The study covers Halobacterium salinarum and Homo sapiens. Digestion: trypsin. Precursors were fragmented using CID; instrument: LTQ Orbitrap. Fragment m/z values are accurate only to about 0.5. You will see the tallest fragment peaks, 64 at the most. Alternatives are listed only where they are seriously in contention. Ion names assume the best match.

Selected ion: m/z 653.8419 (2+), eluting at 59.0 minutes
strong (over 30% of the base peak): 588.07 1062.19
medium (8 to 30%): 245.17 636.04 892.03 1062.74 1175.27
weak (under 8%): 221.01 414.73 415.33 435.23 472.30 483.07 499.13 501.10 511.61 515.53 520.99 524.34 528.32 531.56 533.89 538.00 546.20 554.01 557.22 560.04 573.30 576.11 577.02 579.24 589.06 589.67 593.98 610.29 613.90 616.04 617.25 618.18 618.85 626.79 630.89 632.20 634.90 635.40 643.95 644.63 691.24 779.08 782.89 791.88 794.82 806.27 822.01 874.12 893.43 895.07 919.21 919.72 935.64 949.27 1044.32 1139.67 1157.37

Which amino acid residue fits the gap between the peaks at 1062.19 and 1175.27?
For a gap of 113.08, the match is leucine or isoleucine (L/I), with residue mass 113.08.

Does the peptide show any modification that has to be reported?
Nope.

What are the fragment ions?
y2 = 245.17; y5 = 528.32; a5 = 588.07; b5 = 616.04; y6 = 691.24; b6 = 779.08; y7 = 806.27; b7 = 892.03; b8 = 949.27; b9-18 = 1044.32; b9 = 1062.19; b10 = 1175.27

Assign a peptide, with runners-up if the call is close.
EELEDYLGILL
Confidence: 0.99
Other candidates: none